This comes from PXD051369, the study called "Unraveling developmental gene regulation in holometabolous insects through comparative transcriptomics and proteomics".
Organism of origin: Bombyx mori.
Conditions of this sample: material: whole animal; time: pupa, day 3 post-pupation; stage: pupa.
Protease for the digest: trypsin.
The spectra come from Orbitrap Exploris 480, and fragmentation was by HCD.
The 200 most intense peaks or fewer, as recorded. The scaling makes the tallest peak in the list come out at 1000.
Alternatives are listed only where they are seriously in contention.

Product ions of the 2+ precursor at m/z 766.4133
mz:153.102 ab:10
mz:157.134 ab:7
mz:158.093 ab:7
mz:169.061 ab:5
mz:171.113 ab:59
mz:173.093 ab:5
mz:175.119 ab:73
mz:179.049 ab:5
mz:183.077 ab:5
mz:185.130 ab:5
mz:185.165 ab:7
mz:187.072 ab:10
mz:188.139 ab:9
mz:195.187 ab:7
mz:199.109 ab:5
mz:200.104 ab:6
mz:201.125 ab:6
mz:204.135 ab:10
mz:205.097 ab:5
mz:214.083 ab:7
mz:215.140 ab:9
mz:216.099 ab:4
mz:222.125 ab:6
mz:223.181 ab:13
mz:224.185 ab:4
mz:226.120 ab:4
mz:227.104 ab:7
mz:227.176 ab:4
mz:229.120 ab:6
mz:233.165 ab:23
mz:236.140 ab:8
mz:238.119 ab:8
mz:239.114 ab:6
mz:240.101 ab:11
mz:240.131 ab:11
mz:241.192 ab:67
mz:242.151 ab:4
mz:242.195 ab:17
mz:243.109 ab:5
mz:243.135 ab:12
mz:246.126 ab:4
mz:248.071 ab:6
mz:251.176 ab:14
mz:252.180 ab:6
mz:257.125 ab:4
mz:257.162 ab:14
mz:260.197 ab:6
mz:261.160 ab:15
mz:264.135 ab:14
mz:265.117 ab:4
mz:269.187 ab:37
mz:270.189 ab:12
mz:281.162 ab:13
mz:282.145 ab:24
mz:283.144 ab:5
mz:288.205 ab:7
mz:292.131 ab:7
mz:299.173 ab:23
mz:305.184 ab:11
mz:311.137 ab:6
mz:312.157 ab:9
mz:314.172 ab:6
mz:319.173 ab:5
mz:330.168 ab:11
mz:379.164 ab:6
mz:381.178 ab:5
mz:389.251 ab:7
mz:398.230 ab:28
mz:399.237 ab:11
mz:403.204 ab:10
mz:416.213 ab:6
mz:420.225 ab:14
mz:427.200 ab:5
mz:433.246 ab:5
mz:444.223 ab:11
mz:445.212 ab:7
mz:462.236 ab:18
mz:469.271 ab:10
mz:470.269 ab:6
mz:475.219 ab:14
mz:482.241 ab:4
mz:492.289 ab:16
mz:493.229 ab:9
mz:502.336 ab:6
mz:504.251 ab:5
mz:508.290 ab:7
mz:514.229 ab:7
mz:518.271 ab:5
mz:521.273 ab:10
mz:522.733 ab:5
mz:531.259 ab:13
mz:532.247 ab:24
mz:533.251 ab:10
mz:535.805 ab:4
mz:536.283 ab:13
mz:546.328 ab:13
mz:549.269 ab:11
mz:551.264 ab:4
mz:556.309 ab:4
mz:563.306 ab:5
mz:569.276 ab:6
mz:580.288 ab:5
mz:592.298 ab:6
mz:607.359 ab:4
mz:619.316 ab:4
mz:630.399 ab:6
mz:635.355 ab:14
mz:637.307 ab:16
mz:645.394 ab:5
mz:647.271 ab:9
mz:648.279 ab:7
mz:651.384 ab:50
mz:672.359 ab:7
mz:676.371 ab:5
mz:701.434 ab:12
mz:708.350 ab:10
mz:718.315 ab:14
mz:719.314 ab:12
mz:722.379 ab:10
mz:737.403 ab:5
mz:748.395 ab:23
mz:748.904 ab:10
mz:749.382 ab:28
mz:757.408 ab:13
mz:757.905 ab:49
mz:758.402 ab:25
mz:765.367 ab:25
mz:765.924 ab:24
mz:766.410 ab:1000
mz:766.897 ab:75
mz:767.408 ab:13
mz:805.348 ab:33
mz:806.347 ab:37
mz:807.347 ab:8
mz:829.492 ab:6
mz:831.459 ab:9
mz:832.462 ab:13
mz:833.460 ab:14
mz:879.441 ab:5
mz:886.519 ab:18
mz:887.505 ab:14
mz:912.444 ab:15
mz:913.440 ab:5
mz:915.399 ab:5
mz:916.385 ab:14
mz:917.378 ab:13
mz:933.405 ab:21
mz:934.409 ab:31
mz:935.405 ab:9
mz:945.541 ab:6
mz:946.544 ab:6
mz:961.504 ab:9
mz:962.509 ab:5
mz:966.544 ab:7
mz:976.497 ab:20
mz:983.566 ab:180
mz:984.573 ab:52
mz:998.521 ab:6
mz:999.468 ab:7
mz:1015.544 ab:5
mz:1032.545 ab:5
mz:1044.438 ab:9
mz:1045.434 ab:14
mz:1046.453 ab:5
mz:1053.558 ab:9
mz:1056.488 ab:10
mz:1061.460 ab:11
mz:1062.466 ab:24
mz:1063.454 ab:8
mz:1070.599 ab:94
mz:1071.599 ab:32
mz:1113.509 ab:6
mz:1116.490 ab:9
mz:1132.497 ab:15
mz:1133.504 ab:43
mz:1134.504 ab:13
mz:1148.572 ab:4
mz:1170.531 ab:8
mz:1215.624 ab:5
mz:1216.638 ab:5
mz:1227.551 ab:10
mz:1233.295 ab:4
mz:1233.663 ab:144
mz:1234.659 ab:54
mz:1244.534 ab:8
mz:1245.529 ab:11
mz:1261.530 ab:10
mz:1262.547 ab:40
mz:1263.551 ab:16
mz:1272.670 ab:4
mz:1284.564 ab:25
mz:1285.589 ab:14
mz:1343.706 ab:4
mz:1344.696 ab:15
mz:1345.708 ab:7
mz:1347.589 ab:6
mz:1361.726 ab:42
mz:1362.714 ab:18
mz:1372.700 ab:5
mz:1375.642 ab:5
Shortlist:
1) [Acetyl]-KQYSPGQAQLTLR, fairly high
Chemical formula: C67H110N20O21; Calculated monoisotopic mass: 1530.8154 Da; Precursor error: -2.2 ppm; Explained intensity: 30%; Bond coverage: 12 of 12; Organism: Bombyx mori; Observed mass: 1530.812 Da; Residues the ladder does not order: none
Ion assignments: 175.119 is y1 +R, 288.205 is y2 +L, 389.251 is y3 +T, 502.336 is y4 +L, 630.399 is y5 +Q, 701.434 is y6 +A, 829.492 is y7 +Q, 886.519 is y8 +G, 983.566 is y9 +P, 492.289 is y9^2, 1070.599 is y10 +S, 535.805 is y10^2, 1233.663 is y11 +Y, 1361.726 is y12 +Q, 171.113 is b1 +[Acetyl]-K, 299.173 is b2 +Q, 462.236 is b3 +Y, 549.269 is b4 +S, 158.093 is y1-NH3, 966.544 is y9-NH3, 1343.706 is y12-H2O, 1344.696 is y12-NH3, 672.359 is y12-H2O^2, 281.162 is b2-H2O, 282.145 is b2-NH3, 444.223 is b3-H2O, 445.212 is b3-NH3, 531.259 is b4-H2O, 532.247 is b4-NH3, 521.273 is a4, 757.408 is precursor-H2O^2, 757.905 is precursor-NH3^2, 200.104 is int. QA, 215.140 is int. LT, 242.151 is int. QL, 257.125 is int. GQA, 264.135 is int. QY-CO, 283.144 is int. PGQ, 292.131 is int. QY, 379.164 is int. QYS, 482.241 is int. PGQAQ, 533.251 is b4-NH3 isotope, 758.402 is precursor-NH3^2 isotope, 984.573 is y9 isotope, 1071.599 is y10 isotope, 1234.659 is y11 isotope, 1345.708 is y12-NH3 isotope